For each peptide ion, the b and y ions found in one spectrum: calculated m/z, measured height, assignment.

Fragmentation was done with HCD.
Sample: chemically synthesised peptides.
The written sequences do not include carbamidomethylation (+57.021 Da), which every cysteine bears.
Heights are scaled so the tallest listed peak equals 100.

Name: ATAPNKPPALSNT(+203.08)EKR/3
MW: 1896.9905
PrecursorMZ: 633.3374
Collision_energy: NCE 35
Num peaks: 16
173.092 18 b(2)
175.119 23 y(1)
303.214 23 y(2)
455.225 5 b(5)
583.320 9 b(6)
658.346 15 y(10)^2+
680.373 6 b(7)
722.394 2 y(11)^2+
827.942 2 y(13)^2+
848.462 100 b(9)
850.427 5 y(5)
937.458 8 y(6)
961.547 2 b(10)
1050.543 5 y(7)
1218.632 7 y(9)
1315.685 17 y(10)

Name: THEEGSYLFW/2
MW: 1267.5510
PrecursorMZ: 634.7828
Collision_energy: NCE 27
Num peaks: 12
205.097 72 y(1)
239.114 5 b(2)
352.166 60 y(2)
368.156 4 b(3)
402.662 2 b(7)^2+
459.204 4 b(8)^2+
497.199 4 b(4)
554.221 3 b(5)
641.253 8 b(6)
804.316 44 b(7)
917.400 100 b(8)
1064.468 64 b(9)

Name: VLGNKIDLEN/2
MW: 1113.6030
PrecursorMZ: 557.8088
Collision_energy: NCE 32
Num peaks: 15
133.061 100 y(1)
213.160 35 b(2)
262.103 5 y(2)
270.181 3 b(3)
375.187 2 y(3)
384.224 4 b(4)
512.319 5 b(5)
625.403 7 b(6)
731.393 7 y(6)
740.430 21 b(7)
845.436 5 y(7)
853.514 19 b(8)
902.458 82 y(8)
982.557 18 b(9)
1015.542 16 y(9)

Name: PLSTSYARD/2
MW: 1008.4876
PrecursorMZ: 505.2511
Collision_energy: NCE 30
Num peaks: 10
211.144 28 b(2)
298.176 8 b(3)
361.183 2 y(3)
399.224 1 b(4)
438.732 4 b(8)^2+
524.246 5 y(4)
611.278 11 y(5)
712.326 16 y(6)
799.358 100 y(7)
912.442 26 y(8)

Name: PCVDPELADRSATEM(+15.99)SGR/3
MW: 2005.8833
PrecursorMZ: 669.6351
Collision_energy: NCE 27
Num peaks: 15
258.091 33 b(2)
357.159 9 b(3)
466.208 1 y(4)
472.186 22 b(4)
505.738 7 y(9)^2+
598.770 2 y(11)^2+
655.312 8 y(12)^2+
698.281 2 b(6)
719.833 1 y(13)^2+
768.360 100 y(14)^2+
771.349 1 b(14)^2+
825.873 41 y(15)^2+
854.367 1 y(8)
875.407 65 y(16)^2+
955.423 44 y(17)^2+

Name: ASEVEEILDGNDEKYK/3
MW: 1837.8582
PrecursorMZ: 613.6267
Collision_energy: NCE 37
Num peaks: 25
147.113 21 y(1)
159.076 44 b(2)
288.119 29 b(3)
310.176 35 y(2)
387.187 6 b(4)
398.695 2 y(6)^2+
427.206 12 y(7)^2+
438.271 31 y(3)
484.720 15 y(8)^2+
516.230 4 b(5)
541.262 18 y(9)^2+
567.314 32 y(4)
597.804 10 y(10)^2+
645.273 5 b(6)
662.325 3 y(11)^2+
682.341 16 y(5)
726.846 6 y(12)^2+
776.380 3 y(13)^2+
796.384 10 y(6)
853.405 83 y(7)
968.432 100 y(8)
1081.516 82 y(9)
1194.600 21 y(10)
1323.643 12 y(11)
1452.685 6 y(12)

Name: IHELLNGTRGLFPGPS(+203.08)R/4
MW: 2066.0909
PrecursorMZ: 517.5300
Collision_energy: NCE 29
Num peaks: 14
175.119 7 y(1)
251.150 100 b(2)
358.682 17 y(5)^2+
380.193 41 b(3)
389.216 4 b(7)^2+
493.277 20 b(4)
517.791 32 b(9)^2+
546.301 14 b(10)^2+
562.283 16 y(3)
602.844 23 b(11)^2+
606.361 26 b(5)
619.305 17 y(4)
676.378 37 b(12)^2+
716.357 19 y(5)

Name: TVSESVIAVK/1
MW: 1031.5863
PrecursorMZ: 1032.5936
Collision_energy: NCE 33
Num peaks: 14
147.113 24 y(1)
201.123 26 b(2)
246.181 32 y(2)
288.155 18 b(3)
317.218 68 y(3)
417.198 28 b(4)
430.302 100 y(4)
504.230 62 b(5)
529.371 23 y(5)
603.298 67 b(6)
616.403 38 y(6)
716.383 23 b(7)
787.420 35 b(8)
832.477 35 y(8)

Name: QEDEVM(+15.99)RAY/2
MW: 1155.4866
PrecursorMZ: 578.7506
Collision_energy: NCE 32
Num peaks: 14
182.081 26 y(1)
253.118 9 y(2)
258.108 15 b(2)
328.165 6 y(5)^2+
373.135 4 b(3)
409.219 52 y(3)
452.695 1 b(7)^2+
488.214 13 b(8)^2+
502.178 6 b(4)
556.255 100 y(4)
655.323 68 y(5)
784.366 29 y(6)
899.393 63 y(7)
1028.435 16 y(8)

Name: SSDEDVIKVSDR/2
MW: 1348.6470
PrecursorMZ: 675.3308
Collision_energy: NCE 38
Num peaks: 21
175.071 19 b(2)
175.119 69 y(1)
290.098 24 b(3)
290.146 5 y(2)
359.216 4 y(6)^2+
377.178 38 y(3)
408.751 3 y(7)^2+
419.141 10 b(4)
466.264 6 y(8)^2+
476.246 62 y(4)
530.785 7 y(9)^2+
534.168 27 b(5)
588.299 5 y(10)^2+
604.341 97 y(5)
631.815 4 y(11)^2+
633.236 10 b(6)
717.425 100 y(6)
816.494 40 y(7)
931.521 42 y(8)
1060.563 16 y(9)
1175.590 15 y(10)

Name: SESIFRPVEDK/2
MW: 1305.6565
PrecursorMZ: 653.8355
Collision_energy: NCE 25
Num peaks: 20
147.113 32 y(1)
217.082 31 b(2)
262.140 94 y(2)
304.114 35 b(3)
391.182 8 y(3)
417.198 9 b(4)
445.740 3 y(7)^2+
502.282 7 y(8)^2+
545.798 69 y(9)^2+
564.266 3 b(5)
587.304 19 y(5)
610.320 11 y(10)^2+
720.367 25 b(6)
743.405 14 y(6)
890.473 90 y(7)
916.489 20 b(8)
1003.557 8 y(8)
1045.531 100 b(9)
1090.589 30 y(9)
1160.558 53 b(10)

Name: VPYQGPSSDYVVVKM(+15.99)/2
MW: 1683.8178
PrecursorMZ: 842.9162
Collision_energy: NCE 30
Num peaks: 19
166.053 12 y(1)
197.128 25 b(2)
294.148 100 y(2)
360.192 12 b(3)
393.217 39 y(3)
488.250 23 b(4)
492.285 15 y(4)
545.272 9 b(5)
754.417 10 y(6)
793.382 32 y(14)^2+
931.416 18 b(9)
1094.479 40 b(10)
1140.561 19 y(10)
1193.547 51 b(11)
1197.582 41 y(11)
1292.616 39 b(12)
1325.641 13 y(12)
1391.684 21 b(13)
1488.704 12 y(13)